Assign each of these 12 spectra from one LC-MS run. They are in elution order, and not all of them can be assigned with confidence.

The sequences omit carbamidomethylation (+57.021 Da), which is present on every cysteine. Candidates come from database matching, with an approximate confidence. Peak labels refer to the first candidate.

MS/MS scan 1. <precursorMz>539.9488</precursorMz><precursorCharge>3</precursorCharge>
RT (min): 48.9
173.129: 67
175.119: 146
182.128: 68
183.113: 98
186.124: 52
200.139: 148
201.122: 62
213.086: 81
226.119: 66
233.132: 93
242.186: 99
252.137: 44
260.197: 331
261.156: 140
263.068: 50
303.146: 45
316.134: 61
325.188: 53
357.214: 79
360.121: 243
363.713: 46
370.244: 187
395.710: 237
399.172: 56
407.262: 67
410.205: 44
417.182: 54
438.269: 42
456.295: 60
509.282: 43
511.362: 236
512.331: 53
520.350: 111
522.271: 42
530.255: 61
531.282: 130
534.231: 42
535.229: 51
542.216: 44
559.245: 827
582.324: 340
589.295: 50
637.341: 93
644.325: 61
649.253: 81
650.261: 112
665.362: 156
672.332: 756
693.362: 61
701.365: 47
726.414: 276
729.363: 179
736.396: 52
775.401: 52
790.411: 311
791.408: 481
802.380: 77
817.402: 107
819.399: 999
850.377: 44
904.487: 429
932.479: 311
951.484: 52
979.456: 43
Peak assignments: 261.16 y2, 693.36 y6, 790.41 y7, 395.71 y7 2+, 200.14 b2, 370.24 b4, 582.32 b6, 729.36 b7, 357.21 y3-NH3, 726.41 y7-CH4SO, 363.71 y7-CH4SO 2+, 672.33 y12-H2O 2+, 182.13 b2-H2O, 183.11 b2-NH3, 665.36 b7-CH4SO, 701.37 a7, 316.13 int(PAM(+15.99)), 360.12 int(PDM(+15.99)), 417.18 int(PAM(+15.99)T)
Possible identities: {"KAGLPDM(+15.99)VPAM(+15.99)TINK": "secure, 99%"}
Molecular formula: C69H120N18O22S2
Theoretical neutral mass: 1616.8266 Da
Intensity explained: 36%
Backbone bonds with an ion: 7 of 14
Source protein: Acetyl-CoA acetyltransferase (Acetoacetyl-CoA thiolase) (phaA, Q1LNN6)
Neutral mass: 1616.825 Da
Residues the ladder does not order: K1-A2, G3-L4, P5-D6, A10-I13, N14-K15

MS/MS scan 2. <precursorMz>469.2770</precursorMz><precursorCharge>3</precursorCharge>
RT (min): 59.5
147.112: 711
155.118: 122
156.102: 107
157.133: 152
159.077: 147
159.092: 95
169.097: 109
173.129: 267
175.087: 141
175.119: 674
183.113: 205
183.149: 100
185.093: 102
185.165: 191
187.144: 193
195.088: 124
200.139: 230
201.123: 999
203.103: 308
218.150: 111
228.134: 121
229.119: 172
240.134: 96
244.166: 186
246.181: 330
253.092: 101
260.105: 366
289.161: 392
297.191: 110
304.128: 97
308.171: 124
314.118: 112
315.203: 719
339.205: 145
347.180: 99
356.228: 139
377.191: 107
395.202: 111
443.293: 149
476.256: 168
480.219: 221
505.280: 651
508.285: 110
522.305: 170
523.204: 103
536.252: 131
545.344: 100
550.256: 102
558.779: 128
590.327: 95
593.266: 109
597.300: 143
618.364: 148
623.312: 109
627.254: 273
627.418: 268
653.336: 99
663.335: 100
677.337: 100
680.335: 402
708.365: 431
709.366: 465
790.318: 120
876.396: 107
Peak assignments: 147.11 y1, 218.15 y2, 315.20 y3, 443.29 y4, 627.42 y6, 195.09 b2, 308.17 b3, 395.20 b4, 508.29 b5, 623.31 b6, 680.34 b7, 200.14 y2-H2O, 201.12 y2-NH3, 297.19 y3-H2O, 377.19 b4-H2O
Possible identities: {"HGLSLDGVALKPAK": "secure, 99%"}
Molecular formula: C63H108N18O18
Theoretical neutral mass: 1404.8089 Da
Intensity explained: 32%
Backbone bonds with an ion: 11 of 13
Source protein: Dual-specificity RNA pseudouridine synthase RluF (rsuA1, Q1LNG1)
Neutral mass: 1404.809 Da
Residues the ladder does not order: H1-G2, A9-L10
Probably mixed in: NIHDM(+15.99)YLMQVK, 3+, precursor 469.90. Ions: 228.13 b2, 246.18 y2, 480.22 b4, 505.28 y4, 618.36 y5, 627.25 b5, 790.32 b6

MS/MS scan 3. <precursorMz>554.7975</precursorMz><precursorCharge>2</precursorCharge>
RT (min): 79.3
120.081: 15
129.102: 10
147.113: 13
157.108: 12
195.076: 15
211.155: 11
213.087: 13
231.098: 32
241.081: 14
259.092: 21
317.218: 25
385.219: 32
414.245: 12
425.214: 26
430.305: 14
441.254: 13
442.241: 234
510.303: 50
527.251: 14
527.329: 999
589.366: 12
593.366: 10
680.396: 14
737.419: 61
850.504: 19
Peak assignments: 147.11 y1, 317.22 y3, 430.31 y4, 593.37 y5, 680.40 y6, 737.42 y7, 850.50 y8, 259.09 b2, 129.10 y1-H2O, 241.08 b2-H2O, 231.10 a2
Possible identities: {"EEIGSYLGLK": "probable, 90%"}
Molecular formula: C50H81N11O17
Theoretical neutral mass: 1107.5812 Da
Intensity explained: 14%
Backbone bonds with an ion: 7 of 9
Neutral mass: 1107.580 Da
Residues the ladder does not order: G8-L9

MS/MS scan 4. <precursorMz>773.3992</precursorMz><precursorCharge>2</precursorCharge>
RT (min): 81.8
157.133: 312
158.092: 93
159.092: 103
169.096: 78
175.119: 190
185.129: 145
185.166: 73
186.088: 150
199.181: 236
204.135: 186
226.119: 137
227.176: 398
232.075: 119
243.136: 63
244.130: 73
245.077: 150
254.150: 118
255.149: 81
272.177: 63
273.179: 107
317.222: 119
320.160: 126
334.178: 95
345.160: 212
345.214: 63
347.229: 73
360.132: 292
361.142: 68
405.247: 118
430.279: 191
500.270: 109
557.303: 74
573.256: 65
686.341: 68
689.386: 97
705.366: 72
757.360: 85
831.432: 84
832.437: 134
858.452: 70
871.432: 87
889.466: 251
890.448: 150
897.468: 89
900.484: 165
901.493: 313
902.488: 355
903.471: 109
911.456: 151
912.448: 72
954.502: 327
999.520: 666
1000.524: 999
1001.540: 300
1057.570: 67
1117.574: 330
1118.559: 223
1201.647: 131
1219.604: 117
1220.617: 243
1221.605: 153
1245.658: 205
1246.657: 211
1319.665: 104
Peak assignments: 204.14 y2, 317.22 y3, 689.39 y7, 889.47 y9, 1201.65 y12, 185.13 b2, 345.16 b3, 157.13 a2
Possible identities: {"AICAQIAETEAALGK": "probable, 90%"}
Molecular formula: C65H112N18O23S
Theoretical neutral mass: 1544.7868 Da
Intensity explained: 13%
Backbone bonds with an ion: 6 of 14
Source protein: 3-methylmercaptopropionyl-CoA dehydrogenase (Rmet_0739, Q1LQF1)
Neutral mass: 1544.784 Da
Residues the ladder does not order: A1-I2, A4-I6, A7-E8, T9-A12, G14-K15

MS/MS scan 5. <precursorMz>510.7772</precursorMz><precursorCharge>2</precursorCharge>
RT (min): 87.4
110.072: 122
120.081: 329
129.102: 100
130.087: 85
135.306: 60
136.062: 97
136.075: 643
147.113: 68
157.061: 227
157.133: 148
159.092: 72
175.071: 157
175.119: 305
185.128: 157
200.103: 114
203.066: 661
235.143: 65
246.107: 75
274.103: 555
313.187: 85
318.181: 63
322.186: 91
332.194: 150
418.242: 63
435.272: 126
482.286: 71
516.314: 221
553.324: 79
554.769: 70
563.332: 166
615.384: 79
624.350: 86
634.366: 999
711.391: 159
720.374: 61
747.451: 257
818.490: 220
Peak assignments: 175.12 y1, 322.19 y2, 435.27 y3, 563.33 y4, 634.37 y5, 747.45 y6, 818.49 y7, 203.07 b2, 274.10 b3, 418.24 y3-NH3, 175.07 a2, 246.11 a3, 157.13 int(AI-CO), 185.13 int(AI), 200.10 int(AQ), 313.19 int(IAQ), 120.08 immonium F
Possible identities: {"SDAIAQLFR": "secure, 99%"}
Molecular formula: C45H73N13O14
Theoretical neutral mass: 1019.5400 Da
Intensity explained: 64%
Backbone bonds with an ion: 7 of 8
Source protein: Carbonic anhydrase 2 (can, Q1LS85)
Neutral mass: 1019.540 Da
Residues the ladder does not order: S1-D2

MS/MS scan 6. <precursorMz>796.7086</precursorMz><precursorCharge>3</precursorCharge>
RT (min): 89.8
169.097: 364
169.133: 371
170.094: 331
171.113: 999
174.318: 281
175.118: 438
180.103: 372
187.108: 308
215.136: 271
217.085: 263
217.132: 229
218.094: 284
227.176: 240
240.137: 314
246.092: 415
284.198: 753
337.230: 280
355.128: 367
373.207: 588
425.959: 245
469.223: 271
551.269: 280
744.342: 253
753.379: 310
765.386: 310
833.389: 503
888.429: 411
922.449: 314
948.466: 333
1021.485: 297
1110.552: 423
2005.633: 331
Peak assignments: 373.21 y3, 187.11 y3 2+, 753.38 y7, 1110.55 y10, 171.11 b2, 284.20 b3
Possible identities: {"VALMASSEGGM(+15.99)DIEEVAAHTPEK": "uncertain, 40%", "VALM(+15.99)ASSEGGMDIEEVAAHTPEK": "outside chance, 20%"}
Positional isomers that this scan does not fully resolve.
Neutral mass: 2387.104 Da

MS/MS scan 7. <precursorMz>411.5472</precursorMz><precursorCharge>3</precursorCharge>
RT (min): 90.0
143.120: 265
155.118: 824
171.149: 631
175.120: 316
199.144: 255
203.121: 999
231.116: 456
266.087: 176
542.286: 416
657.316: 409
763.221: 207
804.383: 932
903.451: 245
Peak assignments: 175.12 y1, 542.29 y4, 657.32 y5, 804.38 y6, 903.45 y7, 231.12 b2, 203.12 a2, 171.15 int(VV-CO), 199.14 int(VV)
Possible identities: {"VMVVFDMVHR": "secure, 99%"}
Molecular formula: C55H89N15O13S2
Theoretical neutral mass: 1231.6206 Da
Intensity explained: 76%
Backbone bonds with an ion: 6 of 9
Source protein: Cysteine--tRNA ligase (cysS, Q1LPF5)
Neutral mass: 1231.620 Da
Residues the ladder does not order: V1-M2, M7-H9

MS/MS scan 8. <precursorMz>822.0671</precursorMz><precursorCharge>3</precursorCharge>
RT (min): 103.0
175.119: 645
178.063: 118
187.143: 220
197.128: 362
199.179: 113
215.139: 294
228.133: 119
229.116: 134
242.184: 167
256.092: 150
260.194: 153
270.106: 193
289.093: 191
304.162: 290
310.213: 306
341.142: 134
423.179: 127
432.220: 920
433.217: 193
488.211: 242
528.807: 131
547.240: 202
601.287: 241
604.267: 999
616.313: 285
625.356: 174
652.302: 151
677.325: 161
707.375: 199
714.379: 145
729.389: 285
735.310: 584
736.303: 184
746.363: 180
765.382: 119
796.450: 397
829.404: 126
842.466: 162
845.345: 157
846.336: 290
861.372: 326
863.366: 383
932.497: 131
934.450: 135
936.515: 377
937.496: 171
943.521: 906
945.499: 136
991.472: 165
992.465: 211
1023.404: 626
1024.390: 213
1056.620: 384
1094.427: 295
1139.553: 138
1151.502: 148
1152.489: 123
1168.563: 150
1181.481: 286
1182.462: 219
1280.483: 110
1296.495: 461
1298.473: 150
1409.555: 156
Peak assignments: 175.12 y1, 304.16 y2, 432.22 y3, 215.14 b2, 796.45 b8, 943.52 b9, 1056.62 b10, 528.81 b10 2+, 845.35 y7-NH3, 423.18 y7-NH3 2+, 197.13 b2-H2O, 310.21 b3-H2O, 187.14 a2, 270.11 int(PGD), 488.21 int(PGDAF)
Possible identities: {"ITLKPGDAFILDSACQMGNQER": "probable, 90%"}
Molecular formula: C104H170N30O35S2
Theoretical neutral mass: 2463.1886 Da
Intensity explained: 33%
Backbone bonds with an ion: 7 of 21
Source protein: Pyruvate kinase (pykA1, Q1LR38)
Neutral mass: 2463.179 Da
Residues the ladder does not order: I1-T2, L3-A8, L11-N19

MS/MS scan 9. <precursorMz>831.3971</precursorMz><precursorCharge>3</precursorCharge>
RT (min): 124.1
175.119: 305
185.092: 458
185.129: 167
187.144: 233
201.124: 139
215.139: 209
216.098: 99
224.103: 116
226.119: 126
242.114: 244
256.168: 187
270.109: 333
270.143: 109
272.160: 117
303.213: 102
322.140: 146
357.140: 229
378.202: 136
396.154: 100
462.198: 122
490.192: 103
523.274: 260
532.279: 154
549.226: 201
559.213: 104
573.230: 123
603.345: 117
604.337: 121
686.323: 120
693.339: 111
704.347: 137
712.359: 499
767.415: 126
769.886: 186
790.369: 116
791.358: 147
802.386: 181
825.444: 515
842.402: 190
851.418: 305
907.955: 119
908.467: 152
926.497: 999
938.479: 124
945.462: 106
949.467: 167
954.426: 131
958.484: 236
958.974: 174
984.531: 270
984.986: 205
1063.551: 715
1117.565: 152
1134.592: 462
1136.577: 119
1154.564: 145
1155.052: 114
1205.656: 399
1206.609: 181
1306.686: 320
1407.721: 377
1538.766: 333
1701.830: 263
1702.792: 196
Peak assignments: 175.12 y1, 712.36 y6, 825.44 y7, 926.50 y8, 1063.55 y9, 532.28 y9 2+, 1134.59 y10, 1306.69 y12, 1407.72 y13, 1538.77 y14, 769.89 y14 2+, 1701.83 y15, 851.42 y15 2+, 907.96 y16 2+, 958.48 y17 2+, 802.39 y22 3+, 185.09 b2, 242.11 b3, 357.14 b4, 791.36 b8, 954.43 b9, 523.27 y9-H2O 2+, 1117.57 y10-NH3, 224.10 b3-H2O, 396.15 b5-H2O, 559.21 b6-H2O, 187.14 int(TL-CO), 201.12 int(IS), 215.14 int(TL), 270.11 int(PGD), 322.14 int(GYT), 378.20 int(YTL), 490.19 int(PGDGY)
Possible identities: {"SPGDGYTLYMTTAAHTISSSLYR": "secure, 99%"}
Molecular formula: C109H166N28O37S
Theoretical neutral mass: 2491.1689 Da
Intensity explained: 66%
Backbone bonds with an ion: 16 of 22
Source protein: Extra-cytoplasmic solute receptor (bug, Q1LEX8)
Neutral mass: 2491.169 Da
Residues the ladder does not order: G5-Y6, T12-A13, S18-Y22

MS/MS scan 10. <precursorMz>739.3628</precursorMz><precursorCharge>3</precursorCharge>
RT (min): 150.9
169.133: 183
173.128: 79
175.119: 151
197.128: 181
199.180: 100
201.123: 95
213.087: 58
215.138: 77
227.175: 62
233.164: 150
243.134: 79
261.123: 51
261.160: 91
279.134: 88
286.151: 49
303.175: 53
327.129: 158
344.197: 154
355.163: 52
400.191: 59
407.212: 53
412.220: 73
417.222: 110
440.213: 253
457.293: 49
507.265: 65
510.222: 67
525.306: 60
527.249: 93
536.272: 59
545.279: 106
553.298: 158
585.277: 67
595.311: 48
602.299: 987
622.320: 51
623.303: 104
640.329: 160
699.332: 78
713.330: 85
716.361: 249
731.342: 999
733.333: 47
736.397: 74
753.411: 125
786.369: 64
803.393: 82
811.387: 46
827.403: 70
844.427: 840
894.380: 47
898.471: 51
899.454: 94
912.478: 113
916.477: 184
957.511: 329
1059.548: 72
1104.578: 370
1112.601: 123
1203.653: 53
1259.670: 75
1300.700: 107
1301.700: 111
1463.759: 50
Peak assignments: 894.38 y6, 811.39 b7, 536.27 b5-H2O
Possible identities: {"IVDEPQEVLEAVYEYYEK": "uncertain, 60%"}
Neutral mass: 2215.067 Da
Probably mixed in: LSPDNLIYPVFILEGQNQR, 3+, precursor 739.40. Ions: 175.12 y1, 201.12 b2, 303.18 y2, 417.22 y3, 527.25 b5, 545.28 y4, 602.30 y5, 640.33 b6, 731.34 y6, 753.41 b7, 844.43 y7, 916.48 b8, 957.51 y8, 1104.58 y9, 1112.60 b10, 1203.65 y10, 1259.67 b11, 1300.70 y11, 1463.76 y12

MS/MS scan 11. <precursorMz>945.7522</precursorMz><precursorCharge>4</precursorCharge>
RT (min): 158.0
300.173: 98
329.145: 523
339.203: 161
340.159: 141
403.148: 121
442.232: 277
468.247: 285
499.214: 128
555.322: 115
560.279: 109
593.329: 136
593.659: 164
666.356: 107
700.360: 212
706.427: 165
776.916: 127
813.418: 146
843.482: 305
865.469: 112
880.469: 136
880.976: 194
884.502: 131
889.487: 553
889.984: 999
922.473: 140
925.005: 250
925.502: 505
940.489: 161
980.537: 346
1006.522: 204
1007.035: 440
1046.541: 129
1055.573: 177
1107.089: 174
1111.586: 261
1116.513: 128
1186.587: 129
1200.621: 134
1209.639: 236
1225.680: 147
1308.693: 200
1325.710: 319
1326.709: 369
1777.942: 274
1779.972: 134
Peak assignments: 706.43 y6, 843.48 y7, 980.54 y8, 1111.59 y9, 1325.71 y11, 776.92 y13 2+, 1777.94 y15, 889.49 y15 2+, 593.33 y15 3+, 925.01 y16 2+, 1006.52 y17 2+, 329.15 b3, 442.23 b4, 555.32 b5, 1308.69 y11-NH3, 880.47 y15-H2O 2+, 880.98 y15-NH3 2+, 865.47 b8-H2O, 340.16 int(PQN), 403.15 int(SEGE), 593.66 y15 3+ 13C, 889.98 y15 2+ 13C, 925.50 y16 2+ 13C, 1326.71 y11 13C
Possible identities: {"AEQILSQLGLISEGESLYAPQNITLMHHLYAALR": "probable, 90%"}
Molecular formula: C169H271N45O51S
Theoretical neutral mass: 3778.9716 Da
Intensity explained: 66%
Backbone bonds with an ion: 12 of 33
Source protein: Protein translocase subunit SecA (secA, Q1LIN6)
Neutral mass: 3778.980 Da
Residues the ladder does not order: A1-Q3, S6-L17, P20-Q21, N22-I23, T24-L25, L29-R34

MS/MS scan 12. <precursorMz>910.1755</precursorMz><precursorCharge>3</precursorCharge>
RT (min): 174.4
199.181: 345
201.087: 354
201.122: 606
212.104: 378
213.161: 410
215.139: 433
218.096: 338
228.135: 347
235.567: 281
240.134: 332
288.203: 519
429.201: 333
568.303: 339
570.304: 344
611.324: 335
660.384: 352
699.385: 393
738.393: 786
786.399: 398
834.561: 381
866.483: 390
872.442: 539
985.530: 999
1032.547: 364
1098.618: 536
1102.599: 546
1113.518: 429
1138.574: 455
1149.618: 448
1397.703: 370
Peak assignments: 660.38 y6, 1102.60 y10, 872.44 b8, 985.53 b9, 1098.62 b10, 699.39 y13-H2O 2+, 1397.70 b14-NH3
Possible identities: {"KAMLEDIAILTGGTVIAEEIGLTLEK": "uncertain, 60%"}
Neutral mass: 2727.505 Da

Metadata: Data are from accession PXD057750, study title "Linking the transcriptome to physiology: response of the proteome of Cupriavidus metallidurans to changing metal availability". The material is from Cupriavidus metallidurans CH34. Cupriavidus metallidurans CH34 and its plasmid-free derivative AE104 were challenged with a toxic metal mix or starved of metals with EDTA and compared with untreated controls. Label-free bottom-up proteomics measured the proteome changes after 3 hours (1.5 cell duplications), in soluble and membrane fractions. Experimental condition: medium: Tris-buffered mineral salt medium with sodium gluconate. Proteolysis was carried out with trypsin. How were the spectra acquired? On Orbitrap Exploris 480, using HCD.